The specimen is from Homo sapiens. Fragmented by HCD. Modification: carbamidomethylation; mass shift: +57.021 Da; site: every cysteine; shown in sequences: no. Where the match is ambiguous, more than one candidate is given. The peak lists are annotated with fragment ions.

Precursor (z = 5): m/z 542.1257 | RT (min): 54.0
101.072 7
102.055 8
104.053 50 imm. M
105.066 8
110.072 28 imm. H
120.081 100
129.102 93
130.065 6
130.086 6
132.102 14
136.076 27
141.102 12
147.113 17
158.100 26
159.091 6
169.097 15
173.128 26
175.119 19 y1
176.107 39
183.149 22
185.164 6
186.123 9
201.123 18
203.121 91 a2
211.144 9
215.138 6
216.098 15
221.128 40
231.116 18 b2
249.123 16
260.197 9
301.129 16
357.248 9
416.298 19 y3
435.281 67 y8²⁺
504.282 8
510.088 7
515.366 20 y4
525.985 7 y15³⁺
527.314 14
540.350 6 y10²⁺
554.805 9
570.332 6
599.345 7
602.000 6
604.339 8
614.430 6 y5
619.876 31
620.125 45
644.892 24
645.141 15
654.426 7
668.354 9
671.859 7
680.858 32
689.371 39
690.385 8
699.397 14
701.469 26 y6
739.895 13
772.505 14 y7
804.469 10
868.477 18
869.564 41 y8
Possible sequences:
#1 MVSLMKTLKVHSSGKPIPASVVLKR (90%)
Error: +4.0 ppm
Intensity explained: 31%
Bond coverage: 10 of 24
Organism: Homo sapiens
Neutral mass: 2705.592 Da